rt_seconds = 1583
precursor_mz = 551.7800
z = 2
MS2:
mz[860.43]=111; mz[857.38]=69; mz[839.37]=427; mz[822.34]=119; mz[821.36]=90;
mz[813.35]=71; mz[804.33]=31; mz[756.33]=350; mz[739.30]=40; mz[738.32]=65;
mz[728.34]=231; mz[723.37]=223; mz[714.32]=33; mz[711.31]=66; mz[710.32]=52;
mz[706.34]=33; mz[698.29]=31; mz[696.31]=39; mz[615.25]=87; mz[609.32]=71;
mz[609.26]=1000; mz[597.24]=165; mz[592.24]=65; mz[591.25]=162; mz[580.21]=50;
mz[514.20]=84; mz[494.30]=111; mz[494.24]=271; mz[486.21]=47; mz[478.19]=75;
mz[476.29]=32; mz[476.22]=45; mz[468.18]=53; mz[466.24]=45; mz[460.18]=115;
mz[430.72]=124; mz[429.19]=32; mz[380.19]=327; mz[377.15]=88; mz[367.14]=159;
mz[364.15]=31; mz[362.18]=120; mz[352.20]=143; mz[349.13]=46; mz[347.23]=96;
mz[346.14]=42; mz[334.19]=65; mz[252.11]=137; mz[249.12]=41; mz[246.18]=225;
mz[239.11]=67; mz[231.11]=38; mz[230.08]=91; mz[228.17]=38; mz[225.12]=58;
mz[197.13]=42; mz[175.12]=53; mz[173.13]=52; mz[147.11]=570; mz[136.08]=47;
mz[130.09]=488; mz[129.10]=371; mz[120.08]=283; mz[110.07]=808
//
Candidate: (+27.99)-LTHNDFTVK - 90%
Precursor error: -0.0 ppm; Explained intensity: 85%; Protein: Tyrosinase copper-binding domain-containing protein (O3P69_015398, A0AAW0T4D3); Species: Scylla paramamosain; Observed mass: 1101.545 Da; Residues whose order the peaks leave open: L1-T2
Fragment annotation: 147.11 -> y1 | 246.18 -> y2 | 347.23 -> y3 | 494.30 -> y4 | 609.32 -> y5 | 723.37 -> y6 | 860.43 -> y7 | 430.72 -> y7^2+ | 380.19 -> b3 | 494.24 -> b4 | 609.26 -> b5 | 756.33 -> b6 | 857.38 -> b7 | 429.19 -> b7^2+ | 129.10 -> y1-18 | 130.09 -> y1-17 | 228.17 -> y2-18 | 476.29 -> y4-18 | 706.34 -> y6-17 | 225.12 -> b2-18 | 476.22 -> b4-18 | 591.25 -> b5-18 | 592.24 -> b5-17 | 738.32 -> b6-18 | 739.30 -> b6-17 | 839.37 -> b7-18 | 352.20 -> a3 | 466.24 -> a4 | 728.34 -> a6 | 230.08 -> int. ND | 231.11 -> int. FT-18 | 239.11 -> int. TH | 249.12 -> int. FT | 252.11 -> int. HN | 346.14 -> int. DFT-18 | 364.15 -> int. DFT | 367.14 -> int. HND | 377.15 -> int. NDF | 468.18 -> int. THND | 478.19 -> int. NDFT | 514.20 -> int. HNDF | 110.07 -> imm H | 120.08 -> imm F

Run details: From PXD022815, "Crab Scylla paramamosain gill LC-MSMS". The material is from Scylla paramamosain. Gill proteins extracted with 8 M urea and sonication, cleaned up, separated by SDS-PAGE in five fractions, in-gel trypsin digestion, fractions pooled; C18 nanoLC with 194 min gradient on Orbitrap Fusion Lumos, DDA HCD; MaxQuant LFQ. Peptides were produced with trypsin as the protease. Instrument: Orbitrap Fusion Lumos; fragmentation: HCD.